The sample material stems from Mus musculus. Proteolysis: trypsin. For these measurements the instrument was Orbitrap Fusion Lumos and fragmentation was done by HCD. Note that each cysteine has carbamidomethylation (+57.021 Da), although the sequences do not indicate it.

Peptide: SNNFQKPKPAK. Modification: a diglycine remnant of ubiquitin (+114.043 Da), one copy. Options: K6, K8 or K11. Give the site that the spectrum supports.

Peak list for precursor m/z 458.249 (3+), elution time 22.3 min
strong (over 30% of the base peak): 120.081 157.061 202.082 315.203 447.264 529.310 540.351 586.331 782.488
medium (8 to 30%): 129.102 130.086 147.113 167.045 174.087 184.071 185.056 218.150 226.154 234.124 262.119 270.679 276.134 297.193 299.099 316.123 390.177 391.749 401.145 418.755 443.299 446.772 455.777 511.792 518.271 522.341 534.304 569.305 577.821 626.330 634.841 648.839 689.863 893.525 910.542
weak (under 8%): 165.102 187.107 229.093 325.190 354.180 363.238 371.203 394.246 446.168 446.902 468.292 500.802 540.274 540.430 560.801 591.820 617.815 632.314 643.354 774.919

The residue carrying it is K6: SNNFQK[GG]PKPAK. Take y(5)++ at 270.679, y(4) at 443.299 and y(5) at 540.351: this evidence fits K6 and not K8. For y(1) at 147.113, y(3) at 315.203 and y(5) at 540.351, K6 gives a match and placement on K11 gives none.

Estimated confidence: 0.99
Marked peaks: y(1) at 147.113, y(2) at 218.150, y(3) at 315.203, y(4) at 443.299, y(5) at 540.351, y(5)++ at 270.679, y(6) at 782.488, y(6)++ at 391.749, y(7) at 910.542, y(7)++ at 455.777, y(8)++ at 529.310, y(9)++ at 586.331, y(10)++ at 643.354, b(2) at 202.082, b(3) at 316.123, y(1)-H2O at 129.102, y(1)-NH3 at 130.086, y(3)-H2O at 297.193, y(7)-NH3 at 893.525, y(7)-NH3++ at 447.264, y(9)-NH3++ at 577.821, y(10)-NH3++ at 634.841, b(2)-H2O at 184.071, b(2)-NH3 at 185.056, b(3)-NH3 at 299.099, b(4)-NH3 at 446.168, a(2) at 174.087, int PK at 226.154, int NN at 229.093, int NF-CO at 234.124, int NF at 262.119, int FQ at 276.134, int QK[GG] at 371.203, int NFQ at 390.177, int PKPA at 394.246, int K[GG]PK at 468.292, int FQK[GG] at 518.271, int NFQK[GG] at 632.314, immonium F at 120.081